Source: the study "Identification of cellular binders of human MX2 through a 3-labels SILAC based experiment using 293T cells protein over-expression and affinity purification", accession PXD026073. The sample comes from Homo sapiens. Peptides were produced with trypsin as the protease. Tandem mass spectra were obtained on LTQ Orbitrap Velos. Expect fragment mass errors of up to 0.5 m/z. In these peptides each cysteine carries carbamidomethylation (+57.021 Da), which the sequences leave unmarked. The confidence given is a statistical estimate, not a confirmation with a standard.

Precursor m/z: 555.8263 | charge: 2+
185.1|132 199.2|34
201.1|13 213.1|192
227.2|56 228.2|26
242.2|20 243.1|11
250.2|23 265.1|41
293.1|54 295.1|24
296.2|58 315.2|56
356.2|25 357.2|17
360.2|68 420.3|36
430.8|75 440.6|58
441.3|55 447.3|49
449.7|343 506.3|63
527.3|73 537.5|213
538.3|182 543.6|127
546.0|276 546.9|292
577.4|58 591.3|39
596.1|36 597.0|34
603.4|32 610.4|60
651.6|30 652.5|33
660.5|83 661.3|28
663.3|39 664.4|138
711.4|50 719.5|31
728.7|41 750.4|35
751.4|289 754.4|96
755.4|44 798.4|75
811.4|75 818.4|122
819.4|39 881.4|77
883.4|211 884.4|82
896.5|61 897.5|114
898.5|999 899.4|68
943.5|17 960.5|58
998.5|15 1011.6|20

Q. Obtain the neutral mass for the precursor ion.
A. It comes to 1109.638 Da, via (m/z − 1.00728) × 2.

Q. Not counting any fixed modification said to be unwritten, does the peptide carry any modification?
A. Yes, it has a SILAC label on K11.

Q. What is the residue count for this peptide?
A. Its length is 11 residues.

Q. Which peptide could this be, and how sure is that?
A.
1) VLFSSNGGVVK(+4) (confidence 0.99)

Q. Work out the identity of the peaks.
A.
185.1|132 [a2] 199.2|34 [?]
201.1|13 [?] 213.1|192 [b2]
227.2|56 [?] 228.2|26 [?]
242.2|20 [?] 243.1|11 [?]
250.2|23 [y2] 265.1|41 [?]
293.1|54 [?] 295.1|24 [?]
296.2|58 [?] 315.2|56 [?]
356.2|25 [?] 357.2|17 [?]
360.2|68 [b3] 420.3|36 [?]
430.8|75 [?] 440.6|58 [?]
441.3|55 [?] 447.3|49 [b4]
449.7|343 [y9^2] 506.3|63 [?]
527.3|73 [?] 537.5|213 [?]
538.3|182 [?] 543.6|127 [?]
546.0|276 [?] 546.9|292 [precursor-H2O^2]
577.4|58 [y6] 591.3|39 [?]
596.1|36 [?] 597.0|34 [?]
603.4|32 [?] 610.4|60 [?]
651.6|30 [?] 652.5|33 [?]
660.5|83 [?] 661.3|28 [?]
663.3|39 [?] 664.4|138 [y7]
711.4|50 [?] 719.5|31 [?]
728.7|41 [?] 750.4|35 [?]
751.4|289 [y8] 754.4|96 [?]
755.4|44 [?] 798.4|75 [?]
811.4|75 [?] 818.4|122 [?]
819.4|39 [?] 881.4|77 [y9-NH3]
883.4|211 [?] 884.4|82 [?]
896.5|61 [?] 897.5|114 [?]
898.5|999 [y9] 899.4|68 [y9 M+1]
943.5|17 [b10-NH3] 960.5|58 [b10]
998.5|15 [?] 1011.6|20 [y10]